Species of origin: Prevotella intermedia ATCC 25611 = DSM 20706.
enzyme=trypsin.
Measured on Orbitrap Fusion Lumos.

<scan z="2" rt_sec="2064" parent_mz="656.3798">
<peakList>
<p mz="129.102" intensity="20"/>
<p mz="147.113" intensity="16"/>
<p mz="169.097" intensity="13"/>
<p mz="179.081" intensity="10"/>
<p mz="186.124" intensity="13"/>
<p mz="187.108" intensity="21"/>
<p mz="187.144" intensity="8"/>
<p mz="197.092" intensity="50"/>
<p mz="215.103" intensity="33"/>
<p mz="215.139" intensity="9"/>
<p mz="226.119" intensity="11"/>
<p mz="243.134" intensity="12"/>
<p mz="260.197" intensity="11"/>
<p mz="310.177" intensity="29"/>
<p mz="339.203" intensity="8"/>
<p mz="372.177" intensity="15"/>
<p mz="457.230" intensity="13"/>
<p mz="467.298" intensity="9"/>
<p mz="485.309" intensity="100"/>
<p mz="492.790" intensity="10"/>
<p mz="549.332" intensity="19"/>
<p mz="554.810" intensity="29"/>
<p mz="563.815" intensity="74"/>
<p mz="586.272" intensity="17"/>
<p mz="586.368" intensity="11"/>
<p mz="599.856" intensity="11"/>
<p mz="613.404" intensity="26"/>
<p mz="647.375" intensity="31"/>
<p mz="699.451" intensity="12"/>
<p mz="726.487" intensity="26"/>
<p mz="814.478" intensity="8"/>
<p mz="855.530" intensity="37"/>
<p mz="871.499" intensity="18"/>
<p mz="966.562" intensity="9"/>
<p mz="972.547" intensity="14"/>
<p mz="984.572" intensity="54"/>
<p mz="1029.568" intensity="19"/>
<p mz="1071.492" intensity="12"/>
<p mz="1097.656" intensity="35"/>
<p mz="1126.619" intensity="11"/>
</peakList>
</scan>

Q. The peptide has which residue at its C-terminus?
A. Lysine (K).

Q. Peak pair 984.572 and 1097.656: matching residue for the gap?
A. Between the peaks lies a gap of 113.084, matching leucine or isoleucine (L/I), for which the residue mass is 113.084.

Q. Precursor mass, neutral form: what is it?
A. 1310.745 Da, from (m/z − 1.00728) × 2.

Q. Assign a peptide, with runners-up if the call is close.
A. (ac)-ATLEELKPQLK
P(correct): 90%
Not ruled out: -

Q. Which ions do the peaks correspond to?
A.
* 129.10 = y1-H2O
* 147.11 = y1
* 187.11 = a2
* 187.14 = int. TL-CO
* 197.09 = b2-H2O
* 215.10 = b2
* 215.14 = int. TL
* 226.12 = int. PQ
* 243.13 = int. LE
* 260.20 = y2
* 310.18 = b3-H2O
* 339.20 = int. PQL
* 372.18 = int. LEE
* 457.23 = b4
* 467.30 = y4-H2O
* 485.31 = y4
* 492.79 = y8²⁺
* 549.33 = y9²⁺
* 586.27 = b5
* 599.86 = y10²⁺
* 613.40 = y5
* 647.38 = parent-H2O²⁺
* 726.49 = y6
* 855.53 = y7
* 966.56 = y8-H2O
* 984.57 = y8
* 1097.66 = y9